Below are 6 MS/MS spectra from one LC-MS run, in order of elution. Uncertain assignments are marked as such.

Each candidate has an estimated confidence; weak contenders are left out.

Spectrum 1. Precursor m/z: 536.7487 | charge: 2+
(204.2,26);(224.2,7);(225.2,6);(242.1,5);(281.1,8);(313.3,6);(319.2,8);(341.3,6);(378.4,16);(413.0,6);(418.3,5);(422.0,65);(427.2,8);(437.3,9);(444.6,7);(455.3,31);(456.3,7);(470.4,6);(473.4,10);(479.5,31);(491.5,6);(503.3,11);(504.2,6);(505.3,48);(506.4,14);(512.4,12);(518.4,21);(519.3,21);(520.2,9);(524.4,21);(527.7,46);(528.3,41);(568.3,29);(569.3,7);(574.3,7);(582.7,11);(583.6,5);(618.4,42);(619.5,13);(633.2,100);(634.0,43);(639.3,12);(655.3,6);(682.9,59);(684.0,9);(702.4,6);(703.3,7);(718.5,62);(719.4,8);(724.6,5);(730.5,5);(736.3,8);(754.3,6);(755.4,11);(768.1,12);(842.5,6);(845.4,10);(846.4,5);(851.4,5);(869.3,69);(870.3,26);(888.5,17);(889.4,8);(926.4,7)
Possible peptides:
1. DDSHISVDGK, probability 99%
Error: -0.4 ppm; Precursor neutral mass: 1071.483 Da
What each peak is: 204.2 = y2+ | 319.2 = y3+ | 418.3 = y4+ | 505.3 = y5+ | 618.4 = y6+ | 755.4 = y7+ | 378.4 = y7++ | 842.5 = y8+ | 422.0 = y8++ | 479.5 = y9++ | 455.3 = b4+ | 568.3 = b5+ | 655.3 = b6+ | 754.3 = b7+ | 869.3 = b8+ | 926.4 = b9+ | 437.3 = b4-H2O+ | 736.3 = b7-H2O+ | 851.4 = b8-H2O+ | 427.2 = a4+ | 527.7 = precursor-H2O++ | 456.3 = b4+ isotope | 506.4 = y5+ isotope | 569.3 = b5+ isotope | 619.5 = y6+ isotope | 870.3 = b8+ isotope

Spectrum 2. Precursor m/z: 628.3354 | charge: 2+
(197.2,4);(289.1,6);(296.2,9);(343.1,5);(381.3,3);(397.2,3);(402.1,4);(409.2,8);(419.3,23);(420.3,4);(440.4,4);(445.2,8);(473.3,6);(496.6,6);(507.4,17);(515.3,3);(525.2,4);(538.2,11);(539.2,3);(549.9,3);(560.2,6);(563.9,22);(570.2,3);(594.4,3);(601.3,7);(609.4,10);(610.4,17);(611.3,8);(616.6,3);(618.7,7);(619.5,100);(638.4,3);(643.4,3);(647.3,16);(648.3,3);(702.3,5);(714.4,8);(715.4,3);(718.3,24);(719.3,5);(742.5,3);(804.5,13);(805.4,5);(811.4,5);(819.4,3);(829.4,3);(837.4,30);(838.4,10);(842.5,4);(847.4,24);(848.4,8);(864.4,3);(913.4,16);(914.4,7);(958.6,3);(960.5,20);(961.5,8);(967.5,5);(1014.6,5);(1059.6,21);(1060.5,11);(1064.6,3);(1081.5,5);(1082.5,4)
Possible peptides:
1. PVVLEASDGVGGR, probability 99%
Error: -0.5 ppm; Precursor neutral mass: 1254.656 Da
What each peak is: 289.1 = y3+ | 445.2 = y5+ | 560.2 = y6+ | 647.3 = y7+ | 718.3 = y8+ | 847.4 = y9+ | 960.5 = y10+ | 1059.6 = y11+ | 197.2 = b2+ | 296.2 = b3+ | 409.2 = b4+ | 538.2 = b5+ | 609.4 = b6+ | 811.4 = b8+ | 967.5 = b10+ | 1081.5 = b12+ | 829.4 = y9-H2O+ | 381.3 = a4+ | 619.5 = precursor-H2O++ | 539.2 = b5+ isotope | 648.3 = y7+ isotope | 719.3 = y8+ isotope | 848.4 = y9+ isotope | 961.5 = y10+ isotope | 1060.5 = y11+ isotope | 1082.5 = b12+ isotope

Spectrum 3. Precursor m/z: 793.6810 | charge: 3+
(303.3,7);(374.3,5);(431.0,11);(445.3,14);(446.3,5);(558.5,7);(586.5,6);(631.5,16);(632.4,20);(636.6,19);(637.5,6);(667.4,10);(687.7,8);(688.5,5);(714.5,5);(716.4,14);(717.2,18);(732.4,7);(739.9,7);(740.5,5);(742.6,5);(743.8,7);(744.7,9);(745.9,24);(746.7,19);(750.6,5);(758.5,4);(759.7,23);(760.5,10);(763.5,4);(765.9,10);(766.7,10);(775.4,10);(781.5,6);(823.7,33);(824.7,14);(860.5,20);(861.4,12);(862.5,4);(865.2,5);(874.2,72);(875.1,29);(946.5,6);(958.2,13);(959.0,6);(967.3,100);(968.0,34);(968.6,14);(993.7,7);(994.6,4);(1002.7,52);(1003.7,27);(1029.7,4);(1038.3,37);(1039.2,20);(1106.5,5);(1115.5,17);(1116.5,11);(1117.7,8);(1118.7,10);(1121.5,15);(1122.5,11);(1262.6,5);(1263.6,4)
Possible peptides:
1. AAC[+57.0215]AAWTDVC[+57.0215]RPGTPGAADNC[+57.0215]R with an M+2 precursor, probability 99%
Precursor neutral mass: 2378.021 Da (M+2 peak)
What each peak is: 763.5 = y7+ | 860.5 = y8+ | 431.0 = y8++ | 1115.5 = y11+ | 558.5 = y11++ | 636.6 = y12++ | 716.4 = y13++ | 765.9 = y14++ | 823.7 = y15++ | 874.2 = y16++ | 967.3 = y17++ | 1002.7 = y18++ | 1038.3 = y19++ | 745.9 = y20+++ | 303.3 = b3+ | 374.3 = b4+ | 445.3 = b5+ | 631.5 = b6+ | 732.4 = b7+ | 946.5 = b9+ | 1106.5 = b10+ | 1262.6 = b11+ | 759.7 = b14++ | 958.2 = y17-H2O++ | 993.7 = y18-H2O++ | 714.5 = b7-H2O+ | 750.6 = b14-H2O++ | 446.3 = b5+ isotope | 861.4 = y8+ isotope | 1116.5 = y11+ isotope | 1263.6 = b11+ isotope

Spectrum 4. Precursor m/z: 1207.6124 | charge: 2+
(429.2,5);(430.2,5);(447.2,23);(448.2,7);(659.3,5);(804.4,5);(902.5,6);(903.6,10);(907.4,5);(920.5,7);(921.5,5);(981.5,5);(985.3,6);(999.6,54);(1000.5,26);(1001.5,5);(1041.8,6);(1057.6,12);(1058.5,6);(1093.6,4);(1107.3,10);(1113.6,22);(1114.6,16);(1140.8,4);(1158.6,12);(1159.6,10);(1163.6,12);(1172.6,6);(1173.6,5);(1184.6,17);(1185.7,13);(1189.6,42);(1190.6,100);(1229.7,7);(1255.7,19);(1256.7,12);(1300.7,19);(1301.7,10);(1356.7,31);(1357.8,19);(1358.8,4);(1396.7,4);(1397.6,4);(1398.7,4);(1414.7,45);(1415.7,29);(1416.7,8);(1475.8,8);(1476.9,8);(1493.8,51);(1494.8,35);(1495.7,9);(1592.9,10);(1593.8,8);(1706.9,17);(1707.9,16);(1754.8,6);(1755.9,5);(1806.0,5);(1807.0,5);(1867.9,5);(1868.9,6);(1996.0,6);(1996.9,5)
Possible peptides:
1. AEMLYVNVHTAANPGGEIQGTLK with an M+1 precursor, probability 99%
Precursor neutral mass: 2413.210 Da (M+1 peak)
What each peak is: 659.3 = y6+ | 999.6 = y10+ | 1113.6 = y11+ | 1184.6 = y12+ | 1255.7 = y13+ | 1356.7 = y14+ | 1493.8 = y15+ | 1592.9 = y16+ | 1706.9 = y17+ | 1806.0 = y18+ | 903.6 = y18++ | 985.3 = y19++ | 1041.8 = y20++ | 1107.3 = y21++ | 920.5 = b8+ | 1057.6 = b9+ | 1158.6 = b10+ | 1229.7 = b11+ | 1300.7 = b12+ | 1414.7 = b13+ | 1754.8 = b17+ | 1867.9 = b18+ | 1996.0 = b19+ | 981.5 = y10-H2O+ | 1475.8 = y15-H2O+ | 1476.9 = y15-NH3+ | 804.4 = b7-NH3+ | 1396.7 = b13-H2O+ | 1397.6 = b13-NH3+ | 921.5 = b8+ isotope | 1000.5 = y10+ isotope | 1058.5 = b9+ isotope | 1114.6 = y11+ isotope | 1159.6 = b10+ isotope | 1185.7 = y12+ isotope | 1256.7 = y13+ isotope | 1301.7 = b12+ isotope | 1357.8 = y14+ isotope | 1398.7 = b13-NH3+ isotope | 1415.7 = b13+ isotope | 1494.8 = y15+ isotope | 1593.8 = y16+ isotope | 1707.9 = y17+ isotope | 1755.9 = b17+ isotope | 1807.0 = y18+ isotope | 1868.9 = b18+ isotope | 1996.9 = b19+ isotope

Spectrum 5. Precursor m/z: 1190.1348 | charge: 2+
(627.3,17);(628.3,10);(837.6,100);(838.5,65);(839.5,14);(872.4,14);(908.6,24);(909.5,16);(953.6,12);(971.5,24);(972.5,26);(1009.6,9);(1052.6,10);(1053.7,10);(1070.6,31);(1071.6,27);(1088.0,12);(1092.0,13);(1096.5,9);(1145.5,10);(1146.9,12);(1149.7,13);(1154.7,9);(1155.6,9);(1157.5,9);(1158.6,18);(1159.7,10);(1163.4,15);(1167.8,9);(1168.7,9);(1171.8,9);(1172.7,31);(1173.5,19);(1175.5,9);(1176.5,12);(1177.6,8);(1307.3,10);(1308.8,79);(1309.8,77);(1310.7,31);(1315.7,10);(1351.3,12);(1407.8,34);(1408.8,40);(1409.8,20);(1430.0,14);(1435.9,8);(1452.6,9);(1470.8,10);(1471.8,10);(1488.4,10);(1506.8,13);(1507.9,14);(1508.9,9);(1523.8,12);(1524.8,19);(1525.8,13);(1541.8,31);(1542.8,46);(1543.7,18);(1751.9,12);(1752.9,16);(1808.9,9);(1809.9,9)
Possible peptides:
1. VAVLSTGDEVVDPSTAPLGPGQIR with an M+1 precursor, probability 90%
Precursor neutral mass: 2378.255 Da (M+1 peak)
What each peak is: 627.3 = y6+ | 837.6 = y8+ | 908.6 = y9+ | 1009.6 = y10+ | 1096.5 = y11+ | 1308.8 = y13+ | 1407.8 = y14+ | 1506.8 = y15+ | 872.4 = b9+ | 971.5 = b10+ | 1070.6 = b11+ | 1470.8 = b15+ | 1541.8 = b16+ | 1751.9 = b18+ | 1808.9 = b19+ | 953.6 = b10-H2O+ | 1052.6 = b11-H2O+ | 1523.8 = b16-H2O+ | 838.5 = y8+ isotope | 909.5 = y9+ isotope | 1071.6 = b11+ isotope | 1309.8 = y13+ isotope | 1471.8 = b15+ isotope | 1507.9 = y15+ isotope | 1809.9 = b19+ isotope

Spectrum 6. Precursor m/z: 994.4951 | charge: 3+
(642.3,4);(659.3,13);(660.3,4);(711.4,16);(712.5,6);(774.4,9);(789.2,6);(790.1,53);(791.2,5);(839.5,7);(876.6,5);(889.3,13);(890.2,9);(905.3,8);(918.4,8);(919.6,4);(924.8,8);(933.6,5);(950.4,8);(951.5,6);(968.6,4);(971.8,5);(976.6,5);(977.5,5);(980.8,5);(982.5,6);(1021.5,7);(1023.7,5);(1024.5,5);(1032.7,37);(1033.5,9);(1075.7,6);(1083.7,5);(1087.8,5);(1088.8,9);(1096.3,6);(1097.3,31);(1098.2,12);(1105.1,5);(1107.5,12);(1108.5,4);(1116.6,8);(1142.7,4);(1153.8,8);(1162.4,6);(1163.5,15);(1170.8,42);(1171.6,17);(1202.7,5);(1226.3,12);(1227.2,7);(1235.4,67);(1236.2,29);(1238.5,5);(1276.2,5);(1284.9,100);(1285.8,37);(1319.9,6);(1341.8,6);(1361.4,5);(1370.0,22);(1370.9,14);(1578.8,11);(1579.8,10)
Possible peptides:
1. GWGIVEFESPEEALHAIQTLN[+0.9840]GAELGGR, probability 80%
Precursor neutral mass: 2980.463 Da
What each peak is: 659.3 = y7+ | 774.4 = y8+ | 1116.6 = y11+ | 1032.7 = y20++ | 1097.3 = y21++ | 1170.8 = y22++ | 1235.4 = y23++ | 1284.9 = y24++ | 1370.0 = y26++ | 789.2 = b7+ | 918.4 = b8+ | 933.6 = b17++ | 1226.3 = b23++ or y23-H2O++ | 660.3 = y7+ isotope | 919.6 = b8+ isotope

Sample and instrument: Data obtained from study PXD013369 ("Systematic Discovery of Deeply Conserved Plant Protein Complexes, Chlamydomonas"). Biological source: Chlamydomonas reinhardtii. Co-fractionation mass spectrometry (CF-MS) of Chlamydomonas reinhardtii native protein extracts, used to find conserved plant protein complexes. Whole-organism extract of strain UTEX 90 was separated by size exclusion and by ion exchange chromatography. An attempted nuclear extract of the cell-wall-less strain UTEX 2337 was separated by size exclusion. Each fraction was analysed by LC-MS/MS. Enzyme used for proteolysis: trypsin. Acquired with CID fragmentation. MS2 resolution: low (0.5 m/z tolerance).